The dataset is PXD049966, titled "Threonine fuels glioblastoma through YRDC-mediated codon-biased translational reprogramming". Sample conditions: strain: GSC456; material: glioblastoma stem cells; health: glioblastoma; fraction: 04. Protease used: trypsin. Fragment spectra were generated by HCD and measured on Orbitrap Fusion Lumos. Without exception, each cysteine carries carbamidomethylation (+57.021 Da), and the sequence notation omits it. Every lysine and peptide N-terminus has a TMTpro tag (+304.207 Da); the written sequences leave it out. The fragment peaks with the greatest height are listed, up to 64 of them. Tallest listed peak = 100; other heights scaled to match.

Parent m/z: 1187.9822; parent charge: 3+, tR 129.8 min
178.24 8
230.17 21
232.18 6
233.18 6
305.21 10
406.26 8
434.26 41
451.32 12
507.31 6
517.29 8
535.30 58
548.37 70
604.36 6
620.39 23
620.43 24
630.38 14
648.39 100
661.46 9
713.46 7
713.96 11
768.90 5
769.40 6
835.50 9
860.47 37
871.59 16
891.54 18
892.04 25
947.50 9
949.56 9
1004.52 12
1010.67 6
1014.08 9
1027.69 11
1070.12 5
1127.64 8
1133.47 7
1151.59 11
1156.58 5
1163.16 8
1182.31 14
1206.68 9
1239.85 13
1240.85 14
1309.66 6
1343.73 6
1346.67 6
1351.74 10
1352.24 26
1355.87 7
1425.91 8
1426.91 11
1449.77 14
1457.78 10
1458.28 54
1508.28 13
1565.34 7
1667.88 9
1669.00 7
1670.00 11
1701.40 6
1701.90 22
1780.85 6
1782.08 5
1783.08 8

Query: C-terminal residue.
The residue is lysine (K).

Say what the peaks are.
{"y1 +K": 451.32, "y2 +P": 548.37, "y3 +L": 661.46, "y5 +PL": 871.59, "y6 +R": 1027.69, "y8 +LV": 1239.85, "y8(2+)": 620.43, "y10 +AD": 1425.91, "y10(2+)": 713.46, "y12 +NE": 1669.00, "y13 +I": 1782.08, "y13(2+)": 891.54, "y16(2+) +IED": 1070.12, "y22(2+)": 1351.74, "y24(2+) +PD": 1457.78, "b1 +E": 434.26, "b2 +T": 535.30, "b3 +L": 648.39, "b5 +PD": 860.47, "b6 +S": 947.50, "b7 +G": 1004.52, "b8 +F": 1151.59, "b10 +SA": 1309.66, "b14": 1780.85, "y6-NH3": 1010.67, "b2-H2O": 517.29, "b3-H2O": 630.38, "a1": 406.26, "a2": 507.31, "a3": 620.39, "p-NH3(3+)": 1182.31, "cleaved tag": 305.21, "y10(2+) isotope": 713.96, "y13(2+) isotope": 892.04, "y8 isotope": 1240.85, "y22(2+) isotope": 1352.24, "y10 isotope": 1426.91, "y12 isotope": 1670.00, "y13 isotope": 1783.08}

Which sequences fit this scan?
ETLPDSGFSANIEDINEADLVRPLLPK
Confidence: 99%

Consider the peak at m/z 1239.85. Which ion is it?
m/z 1239.85 is assigned as y8, that is, the last 8 residues (LVRPLLPK), charge 1+.

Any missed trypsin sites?
Zero missed sites.